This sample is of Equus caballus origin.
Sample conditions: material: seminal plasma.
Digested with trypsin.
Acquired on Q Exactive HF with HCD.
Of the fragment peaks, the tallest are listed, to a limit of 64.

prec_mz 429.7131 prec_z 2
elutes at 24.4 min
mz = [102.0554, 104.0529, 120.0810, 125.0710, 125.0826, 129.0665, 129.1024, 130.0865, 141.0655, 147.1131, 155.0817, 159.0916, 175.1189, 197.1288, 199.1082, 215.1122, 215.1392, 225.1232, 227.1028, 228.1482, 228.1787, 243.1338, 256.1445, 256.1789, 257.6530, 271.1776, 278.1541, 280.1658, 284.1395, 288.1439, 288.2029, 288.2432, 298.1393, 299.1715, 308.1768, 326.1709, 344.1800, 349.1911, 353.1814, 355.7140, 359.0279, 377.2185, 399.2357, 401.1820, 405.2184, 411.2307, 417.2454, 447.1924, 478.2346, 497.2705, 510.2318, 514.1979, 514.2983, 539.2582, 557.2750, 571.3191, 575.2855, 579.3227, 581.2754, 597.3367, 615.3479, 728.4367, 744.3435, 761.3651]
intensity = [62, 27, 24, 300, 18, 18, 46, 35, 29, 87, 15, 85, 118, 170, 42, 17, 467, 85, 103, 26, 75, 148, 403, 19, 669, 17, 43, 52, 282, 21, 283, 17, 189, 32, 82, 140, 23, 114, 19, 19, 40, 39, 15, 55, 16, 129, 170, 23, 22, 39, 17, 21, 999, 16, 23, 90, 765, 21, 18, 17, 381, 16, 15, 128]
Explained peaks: 147.1131 y1 | 278.1541 y2 | 349.1911 y3 | 478.2346 y4 | 575.2855 y5 | 288.1439 y5^2+ | 761.3651 y6 | 284.1395 b2 | 510.2318 b4 | 581.2754 b5 | 129.1024 y1-18 | 130.0865 y1-17 | 557.2750 y5-18 | 744.3435 y6-17 | 256.1445 a2 | 298.1393 internal-PEA | 102.0554 immonium E | 104.0529 immonium M | 159.0916 immonium W
Hits: {"PWPEAMK": "very high"}
Mods: none
Theoretical neutral mass: 857.4106 Da
Mass error: +1.3 ppm
Backbone bonds with an ion: 6 of 6
Protein: Angiotensin-converting enzyme (ACE, F6ZSR4)
Location: 1198-1204
Order not fixed by the main ion series: none